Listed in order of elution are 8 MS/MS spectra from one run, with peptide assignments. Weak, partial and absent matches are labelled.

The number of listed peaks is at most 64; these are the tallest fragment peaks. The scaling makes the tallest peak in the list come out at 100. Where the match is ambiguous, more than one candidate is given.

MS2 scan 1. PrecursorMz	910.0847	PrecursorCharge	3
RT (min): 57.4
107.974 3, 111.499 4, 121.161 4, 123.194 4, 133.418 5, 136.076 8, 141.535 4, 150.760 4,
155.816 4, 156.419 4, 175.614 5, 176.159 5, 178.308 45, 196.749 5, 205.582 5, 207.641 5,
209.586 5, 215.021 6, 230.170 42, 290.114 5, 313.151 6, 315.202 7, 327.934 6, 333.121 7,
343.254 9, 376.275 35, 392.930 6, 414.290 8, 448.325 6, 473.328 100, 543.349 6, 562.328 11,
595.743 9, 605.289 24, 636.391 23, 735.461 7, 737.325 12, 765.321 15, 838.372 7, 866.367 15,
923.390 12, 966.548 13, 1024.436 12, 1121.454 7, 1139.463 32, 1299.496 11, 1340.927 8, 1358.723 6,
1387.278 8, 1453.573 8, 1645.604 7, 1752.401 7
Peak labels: 376.275 y1 | 473.328 y2 | 636.391 y3 | 735.461 y4 | 966.548 y7 | 1358.723 y10 | 605.289 b3 | 765.321 b4 | 866.367 b5 | 923.390 b6 | 1024.436 b7 | 1139.463 b8 | 1299.496 b9 | 1121.454 b8-H2O | 1453.573 b11-H2O | 737.325 a4 | 838.372 a5 | 333.121 internal C[Carbamidomethyl]AT | 136.076 immonium Y | 230.170 tag ion
First choice: [TMT6plex]-SC[Carbamidomethyl]QC[Carbamidomethyl]TGTDC[Carbamidomethyl]ATYQGSSVYPK[TMT6plex]
Match confidence: firm

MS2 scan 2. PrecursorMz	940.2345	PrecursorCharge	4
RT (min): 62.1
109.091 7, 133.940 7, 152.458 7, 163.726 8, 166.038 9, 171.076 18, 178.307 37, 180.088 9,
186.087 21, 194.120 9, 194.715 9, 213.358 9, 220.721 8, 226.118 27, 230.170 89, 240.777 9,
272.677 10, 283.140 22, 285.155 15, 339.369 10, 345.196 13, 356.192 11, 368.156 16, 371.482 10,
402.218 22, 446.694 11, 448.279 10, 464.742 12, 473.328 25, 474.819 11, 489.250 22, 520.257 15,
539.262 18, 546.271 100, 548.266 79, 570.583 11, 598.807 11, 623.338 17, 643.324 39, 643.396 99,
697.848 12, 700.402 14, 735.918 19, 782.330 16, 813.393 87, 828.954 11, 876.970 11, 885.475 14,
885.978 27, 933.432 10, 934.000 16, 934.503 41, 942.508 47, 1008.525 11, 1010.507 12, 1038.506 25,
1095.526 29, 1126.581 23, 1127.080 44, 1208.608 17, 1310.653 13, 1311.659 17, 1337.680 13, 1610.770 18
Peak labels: 473.328 y2 | 643.396 y4 | 942.508 y7 | 735.918 y10++ | 828.954 y12++ | 885.475 y13++ | 934.000 y14++ | 1126.581 y19++ | 402.218 b2 | 489.250 b3 | 546.271 b4 | 643.324 b5 | 813.393 b7 | 1038.506 b9 | 1095.526 b10 | 1208.608 b11 | 1010.507 a9 | 171.076 internal P[Oxidation]G | 186.087 internal QG | 226.118 internal PQ | 283.140 internal GPQ | 356.192 internal GLQG | 230.170 tag ion | 885.978 y13++ 13C | 1127.080 y19++ 13C
First choice: [TMT6plex]-GDSGPP[Oxidation]GPQGLQGIP[Oxidation]GTGGPP[Oxidation]GENGK[TMT6plex]P[Oxidation]GEP[Oxidation]GPK[TMT6plex]
Match confidence: fair

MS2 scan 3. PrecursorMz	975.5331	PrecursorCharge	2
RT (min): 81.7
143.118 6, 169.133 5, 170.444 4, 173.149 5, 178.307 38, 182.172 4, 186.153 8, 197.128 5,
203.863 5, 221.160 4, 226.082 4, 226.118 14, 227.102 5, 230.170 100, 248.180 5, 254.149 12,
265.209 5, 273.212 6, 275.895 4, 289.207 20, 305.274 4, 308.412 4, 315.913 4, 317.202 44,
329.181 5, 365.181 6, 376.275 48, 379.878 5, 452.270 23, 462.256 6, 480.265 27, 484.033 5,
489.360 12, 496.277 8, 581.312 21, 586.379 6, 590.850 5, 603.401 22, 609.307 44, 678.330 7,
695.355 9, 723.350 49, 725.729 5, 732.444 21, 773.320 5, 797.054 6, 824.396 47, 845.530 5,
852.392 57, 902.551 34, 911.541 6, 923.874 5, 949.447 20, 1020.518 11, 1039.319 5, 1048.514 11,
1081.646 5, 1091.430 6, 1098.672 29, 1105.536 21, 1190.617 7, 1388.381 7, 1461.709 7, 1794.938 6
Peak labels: 376.275 y1 | 489.360 y2 | 603.401 y3 | 732.444 y4 | 845.530 y5 | 902.551 y6 | 1098.672 y8 | 317.202 b1 | 480.265 b2 | 609.307 b3 | 723.350 b4 | 852.392 b5 | 949.447 b6 | 1048.514 b7 | 1105.536 b8 | 1461.709 b11 | 586.379 y3-NH3 | 1081.646 y8-NH3 | 462.256 b2-H2O | 289.207 a1 | 452.270 a2 | 581.312 a3 | 695.355 a4 | 824.396 a5 | 1020.518 a7 | 169.133 internal PV-CO | 197.128 internal PV | 227.102 internal EP | 254.149 internal PVG | 496.277 internal PVGIE | 230.170 tag ion
First choice: [TMT6plex]-SYENEPVGIENLK[TMT6plex]
Match confidence: firm

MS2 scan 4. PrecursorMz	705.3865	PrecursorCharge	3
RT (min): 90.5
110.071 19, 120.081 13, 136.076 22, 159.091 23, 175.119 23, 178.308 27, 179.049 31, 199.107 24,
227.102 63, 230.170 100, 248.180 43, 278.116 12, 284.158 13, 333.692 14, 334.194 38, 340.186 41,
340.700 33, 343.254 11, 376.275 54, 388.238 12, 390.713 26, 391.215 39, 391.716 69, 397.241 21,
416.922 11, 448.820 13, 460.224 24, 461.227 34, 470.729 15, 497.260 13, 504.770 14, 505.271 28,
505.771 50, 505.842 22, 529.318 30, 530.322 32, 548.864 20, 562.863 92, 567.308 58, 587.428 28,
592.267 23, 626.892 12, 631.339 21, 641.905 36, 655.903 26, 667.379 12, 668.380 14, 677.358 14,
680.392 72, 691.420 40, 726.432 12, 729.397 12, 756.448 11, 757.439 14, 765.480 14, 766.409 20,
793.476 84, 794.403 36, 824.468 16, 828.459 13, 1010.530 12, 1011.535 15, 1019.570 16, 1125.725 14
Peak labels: 587.428 b1 | 448.820 b4++ | 505.842 b5++ | 562.863 b6++ | 655.903 b7++ | 691.420 b8++ | 828.459 b10++ | 159.091 immonium W | 230.170 tag ion
First choice: [TMT6plex]-K[TMT6plex]PLVNNWAC[Carbamidomethyl]NPELT
Match confidence: fair

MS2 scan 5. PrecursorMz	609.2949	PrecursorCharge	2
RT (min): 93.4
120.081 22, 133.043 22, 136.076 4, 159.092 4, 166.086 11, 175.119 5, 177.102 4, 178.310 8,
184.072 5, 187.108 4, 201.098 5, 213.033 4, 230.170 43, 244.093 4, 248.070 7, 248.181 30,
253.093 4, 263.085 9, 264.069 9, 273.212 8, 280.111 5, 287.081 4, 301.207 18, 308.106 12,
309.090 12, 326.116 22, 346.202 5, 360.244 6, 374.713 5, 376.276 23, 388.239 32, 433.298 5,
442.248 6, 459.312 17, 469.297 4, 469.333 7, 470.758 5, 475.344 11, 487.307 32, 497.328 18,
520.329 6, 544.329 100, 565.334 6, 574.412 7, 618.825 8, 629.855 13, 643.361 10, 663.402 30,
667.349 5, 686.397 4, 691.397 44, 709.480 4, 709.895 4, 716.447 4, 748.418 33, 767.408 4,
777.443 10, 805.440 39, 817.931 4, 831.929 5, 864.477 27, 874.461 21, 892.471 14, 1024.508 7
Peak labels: 166.086 y1 | 326.116 y2 | 301.207 b1 | 388.239 b2 | 487.307 b3 | 544.329 b4 | 691.397 b5 | 748.418 b6 | 805.440 b7 | 892.471 b8 | 308.106 y2-H2O | 469.297 b3-H2O | 874.461 b8-H2O | 273.212 a1 | 360.244 a2 | 459.312 a3 | 663.402 a5 | 777.443 a7 | 864.477 a8 | 187.108 internal SV | 248.070 internal SC[Carbamidomethyl] | 120.081 immonium F | 133.043 immonium C(cam) | 230.170 tag ion
First choice: [TMT6plex]-ASVGFGGSC[Carbamidomethyl]F
Match confidence: firm

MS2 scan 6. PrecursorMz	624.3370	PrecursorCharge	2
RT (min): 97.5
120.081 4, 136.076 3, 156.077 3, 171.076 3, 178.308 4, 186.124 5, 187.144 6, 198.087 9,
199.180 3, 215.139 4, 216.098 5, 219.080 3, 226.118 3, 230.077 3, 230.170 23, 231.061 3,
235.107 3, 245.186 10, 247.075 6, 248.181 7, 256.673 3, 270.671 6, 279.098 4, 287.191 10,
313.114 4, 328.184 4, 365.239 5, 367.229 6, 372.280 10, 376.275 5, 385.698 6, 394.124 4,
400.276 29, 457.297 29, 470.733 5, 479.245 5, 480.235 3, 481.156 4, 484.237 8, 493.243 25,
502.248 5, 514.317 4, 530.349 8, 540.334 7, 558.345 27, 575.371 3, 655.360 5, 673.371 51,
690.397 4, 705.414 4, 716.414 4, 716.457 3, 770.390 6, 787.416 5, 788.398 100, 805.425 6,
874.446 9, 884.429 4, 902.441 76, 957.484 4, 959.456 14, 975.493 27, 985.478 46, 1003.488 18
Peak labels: 245.186 y2 | 287.191 b1 | 400.276 b2 | 457.297 b3 | 558.345 b4 | 673.371 b5 | 788.398 b6 | 902.441 b7 | 1003.488 b8 | 540.334 b4-H2O | 655.360 b5-H2O | 770.390 b6-H2O | 884.429 b7-H2O | 985.478 b8-H2O | 372.280 a2 | 530.349 a4 | 874.446 a7 | 975.493 a8 | 187.144 internal TL-CO | 198.087 internal NT-H2O | 215.139 internal TL | 216.098 internal NT | 230.077 internal DN | 231.061 internal DD | 230.170 tag ion
First choice: [TMT6plex]-GLGTDDNTLI
Match confidence: firm

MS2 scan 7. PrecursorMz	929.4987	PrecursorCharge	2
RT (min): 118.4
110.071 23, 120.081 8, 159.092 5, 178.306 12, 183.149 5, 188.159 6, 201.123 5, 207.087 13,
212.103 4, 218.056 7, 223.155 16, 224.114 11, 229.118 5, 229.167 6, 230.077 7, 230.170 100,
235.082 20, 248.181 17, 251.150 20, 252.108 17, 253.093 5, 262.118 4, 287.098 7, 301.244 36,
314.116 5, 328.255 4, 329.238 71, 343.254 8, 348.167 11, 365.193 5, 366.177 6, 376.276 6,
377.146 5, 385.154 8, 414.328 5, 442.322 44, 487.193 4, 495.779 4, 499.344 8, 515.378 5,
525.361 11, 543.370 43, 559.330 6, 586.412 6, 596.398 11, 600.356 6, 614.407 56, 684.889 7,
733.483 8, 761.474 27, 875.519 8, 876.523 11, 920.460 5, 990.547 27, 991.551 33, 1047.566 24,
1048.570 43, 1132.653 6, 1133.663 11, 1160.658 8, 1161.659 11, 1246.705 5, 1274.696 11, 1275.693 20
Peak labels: 329.238 b1 | 442.322 b2 | 543.370 b3 | 614.407 b4 | 761.474 b5 | 875.519 b6 | 990.547 b7 | 1047.566 b8 | 1160.658 b9 | 1274.696 b10 | 201.123 y2-H2O | 525.361 b3-H2O | 596.398 b4-H2O | 301.244 a1 | 414.328 a2 | 515.378 a3 | 586.412 a4 | 733.483 a5 | 1132.653 a9 | 1246.705 a10 | 223.155 internal HL-CO | 224.114 internal NH-CO | 229.118 internal LD | 230.077 internal ND | 251.150 internal HL | 252.108 internal NH | 262.118 internal FN | 287.098 internal NDG | 365.193 internal LNH | 366.177 internal HLD | 377.146 internal FND | 110.071 immonium H | 120.081 immonium F | 230.170 tag ion | 991.551 b7 13C | 1161.659 b9 13C
First choice: [TMT6plex]-VITAFNDGLNHLDSL
Match confidence: firm

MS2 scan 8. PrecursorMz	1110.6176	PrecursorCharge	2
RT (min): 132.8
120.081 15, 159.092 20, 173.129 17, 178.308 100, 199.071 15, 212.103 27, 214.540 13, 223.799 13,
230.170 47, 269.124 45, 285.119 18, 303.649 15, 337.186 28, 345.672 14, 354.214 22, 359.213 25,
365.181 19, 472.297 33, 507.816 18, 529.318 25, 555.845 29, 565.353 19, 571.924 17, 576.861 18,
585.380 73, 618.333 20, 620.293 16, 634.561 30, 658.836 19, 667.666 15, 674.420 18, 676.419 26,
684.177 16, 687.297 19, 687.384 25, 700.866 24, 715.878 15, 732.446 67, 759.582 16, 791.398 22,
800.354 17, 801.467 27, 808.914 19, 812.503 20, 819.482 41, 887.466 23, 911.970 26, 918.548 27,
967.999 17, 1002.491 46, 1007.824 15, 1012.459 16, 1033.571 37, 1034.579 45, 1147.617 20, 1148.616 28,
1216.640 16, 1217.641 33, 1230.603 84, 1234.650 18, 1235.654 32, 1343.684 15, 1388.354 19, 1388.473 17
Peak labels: 359.213 b1 | 472.297 b2 | 585.380 b3 | 732.446 b4 | 819.482 b5 | 918.548 b6 | 1033.571 b7 | 1147.617 b8 | 1234.650 b9 | 801.467 b5-H2O | 1216.640 b9-H2O | 120.081 immonium F | 230.170 tag ion | 1034.579 b7 13C | 1148.616 b8 13C
First choice: [TMT6plex]-ELLFSVDNSISQSIGGVIL
Match confidence: firm

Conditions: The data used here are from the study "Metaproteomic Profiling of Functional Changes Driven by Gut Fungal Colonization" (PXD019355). The sample under study is from Mus musculus. Sample conditions: material: jejunal tissue. The peptides come from proteins digested with trypsin. Fragmentation was carried out by HCD, with Orbitrap Fusion Lumos as the instrument.